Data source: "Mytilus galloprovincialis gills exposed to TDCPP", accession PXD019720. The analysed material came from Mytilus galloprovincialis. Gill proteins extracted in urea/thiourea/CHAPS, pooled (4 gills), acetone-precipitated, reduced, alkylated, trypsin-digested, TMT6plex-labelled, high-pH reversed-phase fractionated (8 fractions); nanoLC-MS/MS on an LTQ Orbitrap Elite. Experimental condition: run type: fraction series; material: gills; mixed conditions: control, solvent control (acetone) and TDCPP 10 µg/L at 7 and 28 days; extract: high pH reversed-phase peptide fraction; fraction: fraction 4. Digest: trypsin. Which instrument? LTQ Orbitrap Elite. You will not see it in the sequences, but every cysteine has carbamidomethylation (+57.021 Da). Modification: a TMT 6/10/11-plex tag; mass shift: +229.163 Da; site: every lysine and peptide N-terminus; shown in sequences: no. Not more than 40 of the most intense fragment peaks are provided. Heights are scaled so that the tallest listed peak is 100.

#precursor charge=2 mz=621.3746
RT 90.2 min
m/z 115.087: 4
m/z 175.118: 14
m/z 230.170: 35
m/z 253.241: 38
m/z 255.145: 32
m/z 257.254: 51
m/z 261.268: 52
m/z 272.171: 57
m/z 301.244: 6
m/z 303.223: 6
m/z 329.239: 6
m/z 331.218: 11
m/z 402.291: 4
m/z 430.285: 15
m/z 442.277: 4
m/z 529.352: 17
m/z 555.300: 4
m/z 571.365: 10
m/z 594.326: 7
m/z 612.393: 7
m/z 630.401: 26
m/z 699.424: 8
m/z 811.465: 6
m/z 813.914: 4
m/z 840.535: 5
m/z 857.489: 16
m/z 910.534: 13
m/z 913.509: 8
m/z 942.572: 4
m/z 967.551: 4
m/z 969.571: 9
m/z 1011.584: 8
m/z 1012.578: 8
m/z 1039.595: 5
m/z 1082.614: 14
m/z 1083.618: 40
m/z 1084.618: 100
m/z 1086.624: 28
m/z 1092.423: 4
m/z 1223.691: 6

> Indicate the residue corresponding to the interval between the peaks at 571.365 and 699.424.
The gap equals 128.059 and corresponds to glutamine (Q), which has a residue mass of 128.059.

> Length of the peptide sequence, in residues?
9 amino acid residues.

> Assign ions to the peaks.
  175.118 y1
  230.170 intact tag
  255.145 y2-NH3
  272.171 y2
  301.244 a1
  329.239 b1
  442.277 y4
  571.365 b3
  699.424 b4
  857.489 b6
  913.509 y8

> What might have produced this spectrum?
VIEQTGIPR (confidence 0.99)

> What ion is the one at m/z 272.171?
m/z 272.171 is assigned as y2, that is, the last 2 residues (PR), charge 1+.

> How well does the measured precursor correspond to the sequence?
From the calculated m/z, 621.3744, an error of +0.3 ppm follows.